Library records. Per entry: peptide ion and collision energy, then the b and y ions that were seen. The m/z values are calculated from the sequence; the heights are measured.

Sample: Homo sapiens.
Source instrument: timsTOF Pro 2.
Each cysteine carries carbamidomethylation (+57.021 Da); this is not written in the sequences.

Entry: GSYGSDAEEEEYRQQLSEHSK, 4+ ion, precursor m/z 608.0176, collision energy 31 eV
peak_mz: 587.278 abundance: 100 ann: y5
peak_mz: 767.368 abundance: 96 ann: y12 2+
peak_mz: 896.411 abundance: 83 ann: y14 2+
peak_mz: 556.794 abundance: 81 ann: y9 2+
peak_mz: 371.204 abundance: 71 ann: y3
peak_mz: 638.326 abundance: 67 ann: y10 2+
peak_mz: 567.205 abundance: 66 ann: b6
peak_mz: 1032.959 abundance: 65 ann: y17 2+
peak_mz: 702.847 abundance: 62 ann: y11 2+
peak_mz: 831.890 abundance: 62 ann: y13 2+
peak_mz: 1025.369 abundance: 60 ann: b10
peak_mz: 365.146 abundance: 59 ann: b4
peak_mz: 700.362 abundance: 56 ann: y6
peak_mz: 931.929 abundance: 55 ann: y15 2+
peak_mz: 1061.470 abundance: 53 ann: y18 2+
peak_mz: 767.284 abundance: 41 ann: b8
peak_mz: 989.443 abundance: 41 ann: y16 2+
peak_mz: 638.242 abundance: 35 ann: b7
peak_mz: 500.246 abundance: 30 ann: y4
peak_mz: 478.743 abundance: 18 ann: y8 2+
peak_mz: 896.327 abundance: 15 ann: b9

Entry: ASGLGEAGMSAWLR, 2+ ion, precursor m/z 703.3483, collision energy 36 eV
peak_mz: 1077.515 abundance: 100 ann: y10
peak_mz: 386.203 abundance: 84 ann: b5
peak_mz: 586.283 abundance: 83 ann: b7
peak_mz: 820.413 abundance: 75 ann: y7
peak_mz: 474.282 abundance: 57 ann: y3
peak_mz: 1020.493 abundance: 49 ann: y9
peak_mz: 891.451 abundance: 43 ann: y8
peak_mz: 329.182 abundance: 41 ann: b4
peak_mz: 774.345 abundance: 40 ann: b9
peak_mz: 763.392 abundance: 39 ann: y6
peak_mz: 515.246 abundance: 24 ann: b6
peak_mz: 632.352 abundance: 23 ann: y5
peak_mz: 643.305 abundance: 14 ann: b8

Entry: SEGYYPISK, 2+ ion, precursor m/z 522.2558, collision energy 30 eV
peak_mz: 607.345 abundance: 100 ann: y5
peak_mz: 217.082 abundance: 90 ann: b2
peak_mz: 827.430 abundance: 87 ann: y7
peak_mz: 770.408 abundance: 86 ann: y6
peak_mz: 897.399 abundance: 64 ann: b8
peak_mz: 444.282 abundance: 15 ann: y4

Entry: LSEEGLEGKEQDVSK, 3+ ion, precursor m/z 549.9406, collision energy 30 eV
peak_mz: 659.828 abundance: 100 ann: y12 2+
peak_mz: 767.865 abundance: 93 ann: y14 2+
peak_mz: 724.349 abundance: 84 ann: y13 2+
peak_mz: 595.307 abundance: 83 ann: y11 2+
peak_mz: 459.209 abundance: 73 ann: b4
peak_mz: 705.341 abundance: 70 ann: y6
peak_mz: 234.145 abundance: 68 ann: y2
peak_mz: 333.213 abundance: 58 ann: y3
peak_mz: 445.733 abundance: 55 ann: y8 2+
peak_mz: 1019.500 abundance: 54 ann: y9
peak_mz: 833.436 abundance: 50 ann: y7
peak_mz: 576.299 abundance: 50 ann: y5
peak_mz: 516.230 abundance: 48 ann: b5
peak_mz: 890.458 abundance: 46 ann: y8
peak_mz: 1318.649 abundance: 28 ann: y12
peak_mz: 1189.606 abundance: 13 ann: y11
peak_mz: 448.240 abundance: 12 ann: y4

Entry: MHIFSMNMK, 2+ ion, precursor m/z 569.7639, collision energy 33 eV
peak_mz: 610.269 abundance: 100 ann: y5
peak_mz: 757.337 abundance: 77 ann: y6
peak_mz: 269.107 abundance: 64 ann: b2
peak_mz: 870.421 abundance: 62 ann: y7
peak_mz: 392.196 abundance: 55 ann: y3
peak_mz: 1007.480 abundance: 48 ann: y8
peak_mz: 278.153 abundance: 47 ann: y2
peak_mz: 382.191 abundance: 47 ann: b3
peak_mz: 616.291 abundance: 44 ann: b5
peak_mz: 523.237 abundance: 42 ann: y4
peak_mz: 861.375 abundance: 22 ann: b7

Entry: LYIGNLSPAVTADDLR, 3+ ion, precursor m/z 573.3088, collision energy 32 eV
peak_mz: 589.294 abundance: 100 ann: y5
peak_mz: 674.387 abundance: 96 ann: b6
peak_mz: 690.342 abundance: 85 ann: y6
peak_mz: 721.386 abundance: 73 ann: y14 2+
peak_mz: 957.500 abundance: 71 ann: y9
peak_mz: 789.410 abundance: 65 ann: y7
peak_mz: 761.419 abundance: 55 ann: b7
peak_mz: 929.509 abundance: 8 ann: b9

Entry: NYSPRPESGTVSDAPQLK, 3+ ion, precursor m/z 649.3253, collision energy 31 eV
peak_mz: 758.404 abundance: 100 ann: y7
peak_mz: 791.415 abundance: 88 ann: y15 2+
peak_mz: 834.931 abundance: 58 ann: y16 2+
peak_mz: 545.252 abundance: 54 ann: b10 2+
peak_mz: 857.473 abundance: 47 ann: y8
peak_mz: 429.240 abundance: 42 ann: y8 2+
peak_mz: 278.114 abundance: 39 ann: b2
peak_mz: 485.308 abundance: 38 ann: y4
peak_mz: 1089.496 abundance: 33 ann: b10
peak_mz: 638.302 abundance: 31 ann: b12 2+
peak_mz: 556.345 abundance: 30 ann: y5
peak_mz: 1328.669 abundance: 30 ann: y13
peak_mz: 916.463 abundance: 28 ann: y17 2+
peak_mz: 731.334 abundance: 28 ann: b14 2+
peak_mz: 594.786 abundance: 27 ann: b11 2+
peak_mz: 388.255 abundance: 26 ann: y3
peak_mz: 365.146 abundance: 25 ann: b3
peak_mz: 843.890 abundance: 24 ann: b16 2+
peak_mz: 844.395 abundance: 20 ann: b7
peak_mz: 988.448 abundance: 18 ann: b9
peak_mz: 1188.564 abundance: 15 ann: b11
peak_mz: 671.372 abundance: 12 ann: y6

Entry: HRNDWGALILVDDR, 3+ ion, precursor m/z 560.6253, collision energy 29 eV
peak_mz: 475.733 abundance: 100 ann: b8 2+
peak_mz: 617.325 abundance: 65 ann: y5
peak_mz: 383.673 abundance: 45 ann: b6 2+
peak_mz: 532.275 abundance: 42 ann: b9 2+
peak_mz: 914.531 abundance: 35 ann: y8
peak_mz: 290.146 abundance: 33 ann: y2
peak_mz: 837.375 abundance: 30 ann: b7
peak_mz: 766.338 abundance: 29 ann: b6
peak_mz: 504.241 abundance: 25 ann: y4
peak_mz: 523.237 abundance: 24 ann: b4
peak_mz: 405.173 abundance: 22 ann: y3
peak_mz: 950.459 abundance: 20 ann: b8
peak_mz: 709.316 abundance: 20 ann: b5
peak_mz: 730.409 abundance: 19 ann: y6
peak_mz: 1063.543 abundance: 18 ann: b9
peak_mz: 971.552 abundance: 11 ann: y9

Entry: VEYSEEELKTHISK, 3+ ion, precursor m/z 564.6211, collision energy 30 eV
peak_mz: 650.841 abundance: 100 ann: y11 2+
peak_mz: 732.372 abundance: 76 ann: y12 2+
peak_mz: 713.430 abundance: 45 ann: y6
peak_mz: 796.894 abundance: 42 ann: y13 2+
peak_mz: 347.229 abundance: 31 ann: y3
peak_mz: 392.182 abundance: 29 ann: b3
peak_mz: 484.288 abundance: 28 ann: y4
peak_mz: 357.219 abundance: 28 ann: y6 2+
peak_mz: 607.325 abundance: 27 ann: y10 2+
peak_mz: 1084.600 abundance: 26 ann: y9
peak_mz: 585.336 abundance: 23 ann: y5
peak_mz: 826.515 abundance: 23 ann: y7
peak_mz: 542.803 abundance: 21 ann: y9 2+
peak_mz: 608.256 abundance: 21 ann: b5
peak_mz: 955.557 abundance: 20 ann: y8
peak_mz: 866.341 abundance: 14 ann: b7
peak_mz: 673.317 abundance: 5 ann: b11 2+

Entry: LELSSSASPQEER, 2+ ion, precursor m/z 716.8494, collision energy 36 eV
peak_mz: 658.315 abundance: 100 ann: y5
peak_mz: 356.218 abundance: 78 ann: b3
peak_mz: 816.385 abundance: 75 ann: y7
peak_mz: 745.348 abundance: 71 ann: y6
peak_mz: 1000.495 abundance: 61 ann: b10
peak_mz: 903.417 abundance: 56 ann: y8
peak_mz: 304.162 abundance: 51 ann: y2
peak_mz: 617.314 abundance: 50 ann: b6
peak_mz: 243.134 abundance: 46 ann: b2
peak_mz: 990.449 abundance: 43 ann: y9
peak_mz: 1190.565 abundance: 43 ann: y11
peak_mz: 1077.481 abundance: 36 ann: y10
peak_mz: 1129.537 abundance: 35 ann: b11
peak_mz: 443.250 abundance: 23 ann: b4
peak_mz: 775.383 abundance: 18 ann: b8
peak_mz: 1319.607 abundance: 14 ann: y12